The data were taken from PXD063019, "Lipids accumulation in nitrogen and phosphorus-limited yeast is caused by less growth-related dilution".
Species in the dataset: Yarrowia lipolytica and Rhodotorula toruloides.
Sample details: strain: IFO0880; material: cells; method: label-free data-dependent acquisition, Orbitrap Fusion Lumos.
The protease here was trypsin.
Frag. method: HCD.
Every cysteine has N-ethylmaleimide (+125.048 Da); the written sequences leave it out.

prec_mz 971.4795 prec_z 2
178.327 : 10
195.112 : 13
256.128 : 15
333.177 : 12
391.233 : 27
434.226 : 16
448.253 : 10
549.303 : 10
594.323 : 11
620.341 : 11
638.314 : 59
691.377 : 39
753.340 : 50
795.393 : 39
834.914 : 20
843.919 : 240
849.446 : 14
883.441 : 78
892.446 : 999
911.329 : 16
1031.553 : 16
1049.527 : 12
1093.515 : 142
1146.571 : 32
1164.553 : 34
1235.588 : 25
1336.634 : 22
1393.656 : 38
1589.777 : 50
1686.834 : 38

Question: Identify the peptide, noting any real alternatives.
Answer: SAPPPVGTAAPGSVDGFTGEK, confident

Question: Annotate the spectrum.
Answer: y19²⁺ = 892.446, y18²⁺ = 843.919, y11 = 1093.515, y19-H2O²⁺ = 883.441, y6 = 638.314, y17 = 1589.777, y7 = 753.340, y17²⁺ = 795.393, y18 = 1686.834, y15 = 1393.656, y12 = 1164.553, internal-PPPV = 391.233, y13 = 1235.588, y14 = 1336.634, y18-H2O²⁺ = 834.914, y4 = 434.226, b3 = 256.128, b10 = 849.446, internal-PP = 195.112, y3 = 333.177, internal-PPPVG = 448.253, b6 = 549.303

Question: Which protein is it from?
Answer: branched-chain-amino-acid transaminase (AAT19DRAFT_14610, A0A2T0A8C0, Rhodotorula toruloides), residues 44 to 64; number of other genes with the same peptide: 1.

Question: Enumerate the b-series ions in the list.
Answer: b3, b6 and b10.

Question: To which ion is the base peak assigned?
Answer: What appears at m/z 892.446 is y19²⁺, namely the last 19 residues (PPPVGTAAPGSVDGFTGEK), charge 2+.

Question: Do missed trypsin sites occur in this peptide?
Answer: No, none.